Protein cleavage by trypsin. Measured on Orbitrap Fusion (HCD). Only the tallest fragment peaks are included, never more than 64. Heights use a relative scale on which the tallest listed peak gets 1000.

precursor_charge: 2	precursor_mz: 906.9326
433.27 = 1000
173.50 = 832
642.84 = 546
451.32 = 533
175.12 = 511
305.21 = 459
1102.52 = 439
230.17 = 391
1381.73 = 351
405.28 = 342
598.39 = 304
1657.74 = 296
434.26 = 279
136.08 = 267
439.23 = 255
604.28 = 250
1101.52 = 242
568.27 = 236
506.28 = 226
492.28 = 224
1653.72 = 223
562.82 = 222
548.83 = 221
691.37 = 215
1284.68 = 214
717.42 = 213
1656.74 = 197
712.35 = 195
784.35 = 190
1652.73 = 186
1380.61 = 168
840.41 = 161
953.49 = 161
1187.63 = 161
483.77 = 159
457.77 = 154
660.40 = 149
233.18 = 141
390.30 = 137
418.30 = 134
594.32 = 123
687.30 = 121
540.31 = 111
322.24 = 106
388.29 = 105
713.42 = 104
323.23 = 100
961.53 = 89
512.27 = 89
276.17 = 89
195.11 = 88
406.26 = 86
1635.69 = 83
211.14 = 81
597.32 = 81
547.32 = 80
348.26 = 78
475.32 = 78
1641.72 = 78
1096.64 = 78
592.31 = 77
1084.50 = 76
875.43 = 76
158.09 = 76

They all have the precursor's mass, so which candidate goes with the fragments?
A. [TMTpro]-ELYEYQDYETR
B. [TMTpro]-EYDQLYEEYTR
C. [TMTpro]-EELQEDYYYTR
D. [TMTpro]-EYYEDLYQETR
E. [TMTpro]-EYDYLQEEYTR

Candidate B, [TMTpro]-EYDQLYEEYTR. Ion types: b and y; matched: 4 for A, 10 for B, 4 for C, 4 for D and 8 for E.

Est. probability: 99%
Identified fragments: 175.12 y1+ +R | 276.17 y2+ +T | 439.23 y3+ +Y | 568.27 y4+ +E | 1101.52 y8+ | 434.26 b1+ +[TMTpro]-E | 597.32 b2+ +Y | 712.35 b3+ +D | 840.41 b4+ +Q | 953.49 b5+ +L | 158.09 y1-NH3+ | 1084.50 y8-NH3+ | 406.26 a1+ | 136.08 immonium Y | 305.21 intact tag